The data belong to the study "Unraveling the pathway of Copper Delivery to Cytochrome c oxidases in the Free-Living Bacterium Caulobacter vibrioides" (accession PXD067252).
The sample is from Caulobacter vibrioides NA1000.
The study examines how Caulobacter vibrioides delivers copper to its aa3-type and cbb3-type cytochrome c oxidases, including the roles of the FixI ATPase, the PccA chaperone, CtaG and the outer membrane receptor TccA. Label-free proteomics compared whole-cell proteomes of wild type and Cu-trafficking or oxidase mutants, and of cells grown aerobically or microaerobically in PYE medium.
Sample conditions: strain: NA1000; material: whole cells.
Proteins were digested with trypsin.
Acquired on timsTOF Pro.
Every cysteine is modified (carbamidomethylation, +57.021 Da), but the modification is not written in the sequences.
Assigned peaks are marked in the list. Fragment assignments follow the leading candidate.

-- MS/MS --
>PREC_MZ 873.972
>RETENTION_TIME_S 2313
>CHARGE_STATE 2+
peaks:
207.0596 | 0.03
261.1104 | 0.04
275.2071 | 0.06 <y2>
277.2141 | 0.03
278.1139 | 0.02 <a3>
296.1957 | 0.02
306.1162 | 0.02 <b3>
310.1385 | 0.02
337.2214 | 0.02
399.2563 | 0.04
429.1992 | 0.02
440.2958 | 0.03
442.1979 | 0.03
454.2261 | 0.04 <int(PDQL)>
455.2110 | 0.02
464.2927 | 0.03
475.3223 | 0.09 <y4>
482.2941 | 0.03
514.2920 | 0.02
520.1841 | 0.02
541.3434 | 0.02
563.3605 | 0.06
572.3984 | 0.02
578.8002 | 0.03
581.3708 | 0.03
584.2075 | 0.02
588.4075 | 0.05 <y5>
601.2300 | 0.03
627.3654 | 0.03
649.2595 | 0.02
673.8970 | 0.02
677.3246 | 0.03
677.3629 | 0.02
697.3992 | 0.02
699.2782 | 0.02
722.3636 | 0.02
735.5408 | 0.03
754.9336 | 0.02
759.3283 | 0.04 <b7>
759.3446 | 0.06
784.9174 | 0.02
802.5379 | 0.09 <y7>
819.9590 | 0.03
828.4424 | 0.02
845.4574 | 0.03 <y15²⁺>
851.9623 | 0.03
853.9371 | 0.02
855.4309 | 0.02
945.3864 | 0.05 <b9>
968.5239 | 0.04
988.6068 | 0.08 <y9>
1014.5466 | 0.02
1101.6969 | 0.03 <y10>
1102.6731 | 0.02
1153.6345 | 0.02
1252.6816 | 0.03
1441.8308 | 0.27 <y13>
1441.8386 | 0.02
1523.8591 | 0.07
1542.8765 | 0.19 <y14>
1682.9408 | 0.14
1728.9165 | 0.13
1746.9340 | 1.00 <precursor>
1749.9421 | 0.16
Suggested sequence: GM[Oxidation]TPDQLADTLISLKK
Confidence: near certain
PTMs: oxidation on M2 | Formula: C75H131N19O26S | Intensity explained: 55% | Cleavages seen: 9 of 15 | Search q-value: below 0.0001 | Protein match: Large ribosomal subunit protein uL29 (rpmC, B8H4E2) | Taxon: Caulobacter vibrioides | Observed mass: 1745.929 Da | Residues the ladder does not order: P4-Q6, A8-D9, T10-L11, S13-L14